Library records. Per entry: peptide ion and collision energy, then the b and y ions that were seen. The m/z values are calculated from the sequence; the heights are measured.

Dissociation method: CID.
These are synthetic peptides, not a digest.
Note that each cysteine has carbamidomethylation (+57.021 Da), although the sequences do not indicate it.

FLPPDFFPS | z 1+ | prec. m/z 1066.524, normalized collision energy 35
717.361 7 b6
806.372 100 y7
864.429 52 b7
961.482 1 b8

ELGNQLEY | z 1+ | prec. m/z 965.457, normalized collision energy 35
300.155 3 b3
414.198 4 b4
424.208 10 y3
542.257 41 b5
552.266 7 y4
655.341 46 b6
666.309 3 y5
723.331 20 y6
784.384 100 b7
836.415 3 y7

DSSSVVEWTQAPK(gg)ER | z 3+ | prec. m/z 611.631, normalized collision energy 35
175.119 2 y1
203.066 6 b2
290.098 1 b3
304.162 1 y2
322.180 12 y4++
357.698 11 y5++
377.130 2 b4
421.728 9 y6++
472.251 15 y7++
476.199 10 b5
546.299 2 y3
565.291 25 y8++
575.267 6 b6
629.812 29 y9++
643.352 20 y4
679.347 98 y10++
704.310 3 b7
714.389 11 y5
728.881 31 y11++
772.397 29 y12++
815.913 100 y13++
842.448 3 y6
859.429 3 y14++
890.389 2 b8
943.496 2 y7
1119.495 2 b10

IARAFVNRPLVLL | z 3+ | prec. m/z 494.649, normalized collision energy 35
245.186 3 y2
464.777 3 b8++
569.846 1 b10++
619.380 20 b11++
649.409 6 y11++
675.922 100 b12++

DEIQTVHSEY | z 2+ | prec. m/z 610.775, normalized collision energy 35
182.081 15 y1
245.077 42 b2
358.161 32 b3
398.156 7 y3
486.219 14 b4
488.740 35 y8++
520.238 42 b9++
535.215 57 y4
553.262 2 y9++
587.267 15 b5
634.283 19 y5
686.336 15 b6
735.331 60 y6
823.394 15 b7
863.389 53 y7
910.427 4 b8
976.473 27 y8
1039.469 100 b9

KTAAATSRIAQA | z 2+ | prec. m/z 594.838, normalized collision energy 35
218.114 5 y2
230.150 7 b2
289.151 4 y3
301.187 4 b3
372.224 9 b4
394.225 5 b8++
402.235 3 y4
443.261 18 b5
450.767 4 b9++
480.267 2 y10++
486.285 18 b10++
530.791 2 y11++
544.309 7 b6
550.315 80 b11++
558.336 11 y5
631.341 3 b7
645.368 20 y6
746.416 55 y7
787.442 9 b8
817.453 54 y8
888.490 37 y9
900.526 20 b9
959.527 75 y10
971.563 35 b10
1060.575 100 y11

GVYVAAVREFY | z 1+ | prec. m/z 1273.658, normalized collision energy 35
419.229 8 b4
490.266 19 b5
561.303 60 b6
614.293 24 y4
660.372 26 b7
713.362 14 y5
784.399 23 y6
816.473 100 b8
855.436 20 y7
945.515 85 b9
954.504 20 y8
1092.584 71 b10
1117.568 15 y9
1216.636 4 y10

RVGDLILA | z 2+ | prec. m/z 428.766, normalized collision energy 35
203.139 15 y2
384.242 100 b7++
541.309 2 b5
654.393 41 b6
767.477 6 b7

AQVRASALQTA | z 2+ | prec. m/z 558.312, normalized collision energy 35
191.103 11 y2
200.103 6 b2
299.171 3 b3
319.161 8 y3
399.235 3 b8++
432.245 7 y4
455.272 16 b4
458.764 3 y9++
463.264 29 b9++
503.282 5 y5
513.788 100 b10++
522.793 10 y10++
526.310 24 b5
590.314 4 y6
613.342 13 b6
661.352 9 y7
684.379 27 b7
797.463 35 b8
817.453 9 y8
916.521 15 y9
925.521 46 b9

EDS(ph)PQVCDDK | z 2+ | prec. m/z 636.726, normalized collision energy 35
245.077 1 b2
262.140 8 y2
377.167 14 y3
412.075 2 b3
431.192 5 y7++
514.691 2 y8++
537.197 100 y4
572.205 1 y9++
736.255 3 b6
764.324 1 y6
861.377 9 y7
1011.312 3 b8
1028.375 2 y8

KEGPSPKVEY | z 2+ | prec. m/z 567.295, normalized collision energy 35
182.081 9 y1
258.145 7 b2
298.656 1 b6++
311.124 9 y2
315.166 3 b3
362.703 1 b7++
410.192 6 y3
412.219 11 b4
476.759 100 b9++
499.251 21 b5
538.287 3 y4
596.304 5 b6
635.340 25 y5
722.372 3 y6
724.399 39 b7
819.425 9 y7
823.467 43 b8
876.446 48 y8
952.510 13 b9
1005.489 33 y9

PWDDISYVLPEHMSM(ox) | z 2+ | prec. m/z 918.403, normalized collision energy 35
284.139 3 b2
399.166 10 b3
514.193 22 b4
521.185 7 y4
561.752 1 y9++
627.277 14 b5
650.227 2 y5
714.309 6 b6
726.843 2 b12++
747.280 100 y6
776.837 2 y13++
792.364 4 b13++
835.880 3 b14++
860.364 55 y7
869.876 3 y14++
877.373 7 b7
959.432 20 y8
976.441 22 b8
1089.525 32 b9
1122.496 11 y9
1186.578 1 b10
1209.528 24 y10
1315.620 1 b11
1322.612 3 y11
1437.639 3 y12
1452.679 1 b12
1552.666 4 y13
1583.720 2 b13

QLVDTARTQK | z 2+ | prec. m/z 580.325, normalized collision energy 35
242.150 25 b2
341.218 25 b3
352.706 75 y6++
456.245 50 b4
459.754 25 y8++
507.272 100 b9++
516.296 75 y9++
532.320 25 y4
557.293 50 b5
603.357 25 y5
704.405 100 y6
819.432 75 y7
918.500 100 y8
1013.537 50 b9
1031.584 50 y9